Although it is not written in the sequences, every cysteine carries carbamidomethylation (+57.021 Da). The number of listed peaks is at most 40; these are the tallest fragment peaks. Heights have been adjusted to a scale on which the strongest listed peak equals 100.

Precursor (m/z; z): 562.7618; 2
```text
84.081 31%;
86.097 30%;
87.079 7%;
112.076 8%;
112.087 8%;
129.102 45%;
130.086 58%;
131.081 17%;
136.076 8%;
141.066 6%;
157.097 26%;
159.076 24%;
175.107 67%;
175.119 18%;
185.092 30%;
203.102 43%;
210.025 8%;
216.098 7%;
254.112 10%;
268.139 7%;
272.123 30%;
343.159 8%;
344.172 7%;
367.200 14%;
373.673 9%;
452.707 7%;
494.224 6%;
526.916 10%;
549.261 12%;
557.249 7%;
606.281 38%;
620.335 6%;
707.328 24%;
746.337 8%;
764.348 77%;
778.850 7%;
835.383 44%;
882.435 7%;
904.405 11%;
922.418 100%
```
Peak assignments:
  175.12 y1 +R
  549.26 y4 +GMW
  606.28 y5 +G
  707.33 y6 +T
  764.35 y7 +G
  835.38 y8 +A
  922.42 y9 +S
  203.10 b2 +TT
  344.17 y2-NH3
  746.34 y7-H2O
  373.67 y7-H2O^2+
  904.41 y9-H2O
  452.71 y9-H2O^2+
  185.09 b2-H2O
  272.12 b3-H2O
  343.16 b4-H2O
  175.11 a2
  131.08 internal SA-CO
  141.07 internal SA-H2O
  159.08 internal SA
  216.10 internal SAG
  112.09 imm R-NH3
Call: TTSAGTGGMWR
Match confidence: 0.99
Modifications: none; Chemical formula: C46H73N15O16S; Calculated mass: 1123.5080 Da; Precursor mass error: +0.9 ppm; Residues whose order the peaks leave open: G8-W10

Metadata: Species in the dataset: Homo sapiens and Mus musculus. Digestion: trypsin. Instrument of acquisition: Q Exactive.